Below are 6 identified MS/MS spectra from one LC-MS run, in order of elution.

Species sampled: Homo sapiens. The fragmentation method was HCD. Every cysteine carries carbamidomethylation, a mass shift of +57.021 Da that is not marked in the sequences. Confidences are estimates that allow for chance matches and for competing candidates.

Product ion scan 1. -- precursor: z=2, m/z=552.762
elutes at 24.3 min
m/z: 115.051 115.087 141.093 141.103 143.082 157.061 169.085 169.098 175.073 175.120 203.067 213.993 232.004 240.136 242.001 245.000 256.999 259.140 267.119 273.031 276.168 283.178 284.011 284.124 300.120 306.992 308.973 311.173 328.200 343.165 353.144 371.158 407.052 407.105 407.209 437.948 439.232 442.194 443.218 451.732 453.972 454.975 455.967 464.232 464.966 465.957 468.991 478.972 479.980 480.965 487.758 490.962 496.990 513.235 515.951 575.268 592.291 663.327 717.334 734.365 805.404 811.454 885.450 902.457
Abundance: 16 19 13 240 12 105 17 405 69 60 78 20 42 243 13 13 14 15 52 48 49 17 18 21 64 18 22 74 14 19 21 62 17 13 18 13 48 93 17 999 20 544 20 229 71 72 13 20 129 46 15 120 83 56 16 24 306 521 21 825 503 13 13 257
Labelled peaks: y1 +R (175.120) | y2 +T (276.168) | y3 +M (407.209) | y4 +G (464.232) | y5 +Q (592.291) | y6 +A (663.327) | y7 +A (734.365) | y8 +A (805.404) | y9 +P (902.457) | y9^2 (451.732) | b2 +SD (203.067) | b3 +P (300.120) | b4 +A (371.158) | b5 +A (442.194) | b6 +A (513.235) | y2-NH3 (259.140) | y5-NH3 (575.268) | y7-NH3 (717.334) | y9-NH3^2 (443.218) | b4-H2O (353.144) | a2 (175.073) | a4 (343.165) | internal AA-CO (115.087) | internal PA-CO (141.103) | internal AA (143.082) | internal PA (169.098) | internal PAA (240.136) | internal DPA (284.124) | internal PAAA (311.173) | internal PAAAQ (439.232)
Likeliest peptide: SDPAAAQGMTR
Conf.: firm, 99%

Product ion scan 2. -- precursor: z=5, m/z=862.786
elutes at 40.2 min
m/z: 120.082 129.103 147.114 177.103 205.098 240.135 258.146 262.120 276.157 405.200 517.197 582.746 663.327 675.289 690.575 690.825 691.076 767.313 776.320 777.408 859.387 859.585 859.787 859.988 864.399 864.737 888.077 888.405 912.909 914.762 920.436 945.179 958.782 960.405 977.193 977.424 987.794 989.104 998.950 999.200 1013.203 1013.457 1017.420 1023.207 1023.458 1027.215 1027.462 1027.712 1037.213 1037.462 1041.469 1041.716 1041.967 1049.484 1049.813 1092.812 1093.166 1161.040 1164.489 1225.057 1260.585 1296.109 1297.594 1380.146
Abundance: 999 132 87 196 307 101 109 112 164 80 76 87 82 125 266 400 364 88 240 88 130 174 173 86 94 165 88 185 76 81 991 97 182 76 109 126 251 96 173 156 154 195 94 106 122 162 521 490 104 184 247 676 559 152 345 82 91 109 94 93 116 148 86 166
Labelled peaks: y1 +K (147.114) | y2 +E (276.157) | y3 +E (405.200) | y10^2 (663.327) | y18^2 (1161.040) | y19^2 +Q (1225.057) | y20^2 +A (1260.585) | y21^2 +A (1296.109) | y21^3 (864.399) | y22^3 +A (888.077) | y23^2 +P (1380.146) | y23^3 (920.436) | y24^3 +D (958.782) | y25^3 +S (987.794) | y28^3 +GGA (1049.484) | b2 +FG (205.098) | b3 +G (262.120) | b11 (1164.489) | b11^2 (582.746) | b14^2 +GGA (675.289) | b16^2 +SD (776.320) | y1-H2O (129.103) | y2-H2O (258.146) | b9-H2O (888.405) | b10-H2O (1017.420) | b16-H2O^2 (767.313) | a2 (177.103) | precursor-NH3^5 (859.387) | internal PAA (240.135) | imm F (120.082) | precursor-NH3^5 13C (859.585) | precursor-NH3^5 13C2 (859.787) | precursor-NH3^5 13C3 (859.988) | y21^3 13C (864.737) | y28^3 13C (1049.813)
Likeliest peptide: FGGGSEENKEEGGASDPAAAQGMTREEYEEYQKQMIEEK
Conf.: good, 90%

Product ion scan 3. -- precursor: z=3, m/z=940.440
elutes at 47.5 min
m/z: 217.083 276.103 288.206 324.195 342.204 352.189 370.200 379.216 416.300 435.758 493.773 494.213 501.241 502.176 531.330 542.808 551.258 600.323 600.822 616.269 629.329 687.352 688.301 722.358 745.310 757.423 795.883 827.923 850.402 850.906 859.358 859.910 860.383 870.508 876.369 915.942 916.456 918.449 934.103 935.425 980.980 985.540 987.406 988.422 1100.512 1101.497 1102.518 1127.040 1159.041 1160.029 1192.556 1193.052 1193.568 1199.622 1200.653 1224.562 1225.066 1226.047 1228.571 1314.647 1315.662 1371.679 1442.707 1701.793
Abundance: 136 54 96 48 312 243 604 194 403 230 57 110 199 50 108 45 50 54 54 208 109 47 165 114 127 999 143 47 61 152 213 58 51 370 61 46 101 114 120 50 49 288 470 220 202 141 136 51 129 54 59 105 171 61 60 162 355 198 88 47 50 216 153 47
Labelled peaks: y3 +LRK (416.300) | y4 +D (531.330) | y6 +PE (757.423) | y6^2 (379.216) | y7 +L (870.508) | y7^2 (435.758) | y8 +D (985.540) | y9^2 +V (542.808) | y10 +D (1199.622) | y10^2 (600.323) | y11 +D (1314.647) | y12 +G (1371.679) | y13 +A (1442.707) | y15 +QM (1701.793) | b15-H2O^2 (859.358) | y10^2 13C (600.822)
Likeliest peptide: [+43.0058]-KSEMDENQIQMAGDDVDLPEDLRK
Conf.: good, 90%

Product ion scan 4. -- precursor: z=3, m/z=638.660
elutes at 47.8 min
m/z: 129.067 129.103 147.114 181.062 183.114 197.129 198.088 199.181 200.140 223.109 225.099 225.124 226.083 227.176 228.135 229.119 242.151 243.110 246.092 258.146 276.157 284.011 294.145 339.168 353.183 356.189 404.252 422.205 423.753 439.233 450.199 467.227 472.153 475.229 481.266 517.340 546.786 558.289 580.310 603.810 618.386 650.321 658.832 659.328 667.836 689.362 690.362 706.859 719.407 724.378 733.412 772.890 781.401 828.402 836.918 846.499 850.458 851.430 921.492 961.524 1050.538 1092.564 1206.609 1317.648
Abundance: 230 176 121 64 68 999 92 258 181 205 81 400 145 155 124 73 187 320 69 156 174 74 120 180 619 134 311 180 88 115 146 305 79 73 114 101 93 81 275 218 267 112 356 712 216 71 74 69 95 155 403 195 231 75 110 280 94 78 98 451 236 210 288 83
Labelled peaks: y1 +K (147.114) | y2 +E (276.157) | y3 +K (404.252) | y4 +I (517.340) | y5 +T (618.386) | y6 +D (733.412) | y7 +L (846.499) | y7^2 (423.753) | y8 +D (961.524) | y8^2 (481.266) | y9 +M (1092.564) | y9^2 (546.786) | y10 +N (1206.609) | y10^2 (603.810) | y11^2 +Q (667.836) | y12^2 +L (724.378) | y13^2 +N (781.401) | b2 +[-17.0265]-QI (225.124) | b3 +Q (353.183) | b4 +N (467.227) | b5 +L (580.310) | y1-H2O (129.103) | y2-H2O (258.146) | y11-NH3 (1317.648) | y11-H2O^2 (658.832) | y11-NH3^2 (659.328) | y13-NH3^2 (772.890) | y14-NH3^2 (836.918) | b4-NH3 (450.199) | b6-H2O (690.362) | a2 (197.129) | a4 (439.233) | internal NL-CO (200.140) | internal NL (228.135) | internal DL (229.119) | internal IQ (242.151) | internal QN (243.110) | internal NM (246.092)
Likeliest peptide: [-17.0265]-QIQNLQNMDLDTIKEK
Conf.: firm, 99%

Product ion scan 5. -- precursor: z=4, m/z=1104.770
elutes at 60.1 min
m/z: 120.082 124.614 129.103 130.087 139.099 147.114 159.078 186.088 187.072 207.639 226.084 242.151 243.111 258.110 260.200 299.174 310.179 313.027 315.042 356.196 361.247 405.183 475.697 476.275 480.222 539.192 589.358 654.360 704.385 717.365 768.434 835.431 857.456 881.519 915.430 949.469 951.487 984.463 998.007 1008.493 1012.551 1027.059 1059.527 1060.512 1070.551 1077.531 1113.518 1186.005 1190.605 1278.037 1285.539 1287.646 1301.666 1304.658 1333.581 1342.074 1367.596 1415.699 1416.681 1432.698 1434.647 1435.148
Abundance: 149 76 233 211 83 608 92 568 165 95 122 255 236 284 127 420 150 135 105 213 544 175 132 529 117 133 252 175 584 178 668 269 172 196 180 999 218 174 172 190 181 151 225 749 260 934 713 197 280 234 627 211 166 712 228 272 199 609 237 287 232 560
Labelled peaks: y1 +K (147.114) | y2 +I (260.200) | y3 +T (361.247) | y4 +D (476.275) | y5 +L (589.358) | y6 +D (704.385) | y7 +M (835.431) | y8 +N (949.469) | y9 +Q (1077.531) | y10 +L (1190.605) | y11 +N (1304.658) | y1-H2O (129.103) | y1-NH3 (130.087) | y9-H2O (1059.527) | y9-NH3 (1060.512) | y11-NH3 (1287.646) | y12-NH3 (1415.699) | internal GQ (186.088) | internal QI (242.151) | internal QN (243.111) | internal QE (258.110) | internal LGQ (299.174) | internal IQN (356.196)
Likeliest peptide: [+42.0106]-PEDLRKMVDEDQEEEEDKDSILGQIQNLQNMDLDTIK
Conf.: good, 85%

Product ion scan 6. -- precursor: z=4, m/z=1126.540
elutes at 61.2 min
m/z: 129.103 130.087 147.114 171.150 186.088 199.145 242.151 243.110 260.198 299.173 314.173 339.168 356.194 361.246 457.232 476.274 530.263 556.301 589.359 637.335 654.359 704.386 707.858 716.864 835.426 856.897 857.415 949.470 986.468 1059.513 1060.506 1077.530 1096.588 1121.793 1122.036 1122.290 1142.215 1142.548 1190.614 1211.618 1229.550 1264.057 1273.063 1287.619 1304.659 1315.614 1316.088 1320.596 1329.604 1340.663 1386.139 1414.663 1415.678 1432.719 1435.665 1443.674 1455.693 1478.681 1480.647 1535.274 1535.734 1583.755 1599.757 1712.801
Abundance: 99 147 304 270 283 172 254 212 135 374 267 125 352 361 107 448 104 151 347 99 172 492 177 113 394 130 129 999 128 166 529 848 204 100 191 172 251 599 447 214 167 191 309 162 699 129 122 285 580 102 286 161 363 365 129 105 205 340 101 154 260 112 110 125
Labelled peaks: y1 +K (147.114) | y2 +I (260.198) | y3 +T (361.246) | y4 +D (476.274) | y5 +L (589.359) | y6 +D (704.386) | y7 +M (835.426) | y8 +N (949.470) | y9 +Q (1077.530) | y10 +L (1190.614) | y11 +N (1304.659) | y12 +Q (1432.719) | y12^2 (716.864) | y1-H2O (129.103) | y1-NH3 (130.087) | y9-H2O (1059.513) | y9-NH3 (1060.506) | y9-H2O^2 (530.263) | y12-H2O^2 (707.858) | precursor-H2O^4 (1122.036) | precursor-NH3^4 (1122.290) | internal GQ (186.088) | internal QI (242.151) | internal QN (243.110) | internal LGQ (299.173) | internal IQN (356.194)
Likeliest peptide: LPEDLRKM[+15.9949]VDEDQEEEEDKDSILGQIQNLQNMDLDTIK
Conf.: good, 90%